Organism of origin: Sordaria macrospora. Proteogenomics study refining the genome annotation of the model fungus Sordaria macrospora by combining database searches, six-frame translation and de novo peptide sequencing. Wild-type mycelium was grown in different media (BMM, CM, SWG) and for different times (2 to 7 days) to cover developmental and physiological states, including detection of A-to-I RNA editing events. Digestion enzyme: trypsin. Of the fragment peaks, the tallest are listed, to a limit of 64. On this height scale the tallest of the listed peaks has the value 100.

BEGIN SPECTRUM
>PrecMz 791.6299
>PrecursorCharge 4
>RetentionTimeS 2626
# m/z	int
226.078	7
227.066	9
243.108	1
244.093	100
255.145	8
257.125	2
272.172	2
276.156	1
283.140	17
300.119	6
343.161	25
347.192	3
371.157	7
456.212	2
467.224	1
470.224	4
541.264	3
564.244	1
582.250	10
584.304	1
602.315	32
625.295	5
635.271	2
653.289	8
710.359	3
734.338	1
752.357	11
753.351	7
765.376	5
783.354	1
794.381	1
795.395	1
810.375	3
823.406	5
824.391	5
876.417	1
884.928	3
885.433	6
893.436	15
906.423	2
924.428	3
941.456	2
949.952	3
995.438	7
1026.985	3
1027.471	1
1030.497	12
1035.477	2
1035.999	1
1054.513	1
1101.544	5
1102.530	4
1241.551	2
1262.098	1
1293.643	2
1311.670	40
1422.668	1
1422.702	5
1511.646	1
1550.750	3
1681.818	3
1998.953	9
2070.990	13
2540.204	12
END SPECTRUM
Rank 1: DQVPGGAPSDAVATESNQQPIAHGAYPGTAEK
Probability correct: 0.90
Modified residues: none
Elemental formula: C134H207N39O50
Monoisotopic mass: 3162.4854 Da
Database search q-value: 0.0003
Organism: Sordaria macrospora
Precursor neutral mass: 3162.490 Da
Stretches of unproven order: D1-Q2, P4-A7, P8-A11, V12-A13, T14-E15, N17-Q19, P20-A22, G24-A25, P27-T29, E31-K32
Identified fragments:
y2 276.156
y3 347.192
y6 602.315
y7 765.376
y9 893.436
y10 1030.497
y13 1311.670
y16 1681.818
y17(2+) 884.928
y19 1998.953
b2 244.093
b3 343.161
b7 625.295
b11 995.438
y6-H2O 584.304
y9-NH3 876.417
y14-NH3 1422.702
y15-NH3 1550.750
y20-NH3(2+) 1026.985
b2-NH3 227.066
internal NQ 243.108
internal QQ 257.125
internal PGGA 283.140
internal PSD 300.119
internal APSD 371.157
internal PGTAE 456.212
internal PGGAPS 467.224
internal PSDAV 470.224
internal PSDAVA 541.264